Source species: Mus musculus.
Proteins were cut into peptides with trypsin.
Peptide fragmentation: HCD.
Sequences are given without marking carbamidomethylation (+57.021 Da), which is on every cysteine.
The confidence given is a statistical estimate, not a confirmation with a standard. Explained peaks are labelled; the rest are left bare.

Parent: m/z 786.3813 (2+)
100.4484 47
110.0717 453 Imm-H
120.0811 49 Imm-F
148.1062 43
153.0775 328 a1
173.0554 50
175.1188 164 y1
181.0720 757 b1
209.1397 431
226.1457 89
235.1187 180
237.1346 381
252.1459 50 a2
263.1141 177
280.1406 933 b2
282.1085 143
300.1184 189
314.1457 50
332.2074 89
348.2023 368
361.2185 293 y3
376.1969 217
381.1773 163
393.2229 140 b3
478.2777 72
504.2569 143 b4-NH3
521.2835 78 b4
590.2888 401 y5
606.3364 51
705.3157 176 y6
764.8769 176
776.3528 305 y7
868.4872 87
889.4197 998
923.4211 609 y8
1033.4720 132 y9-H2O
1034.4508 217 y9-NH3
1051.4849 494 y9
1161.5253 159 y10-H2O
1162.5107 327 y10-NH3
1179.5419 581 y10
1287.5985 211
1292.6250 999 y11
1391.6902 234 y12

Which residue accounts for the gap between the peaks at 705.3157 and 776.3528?
Difference 71.0371, in line with alanine (A) (residue mass 71.0371).

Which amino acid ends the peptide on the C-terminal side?
Arginine, i.e. R.

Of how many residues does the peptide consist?
Number of residues: 13.

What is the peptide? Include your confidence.
[Carbamyl]-HVLQQFADNDVSR [good]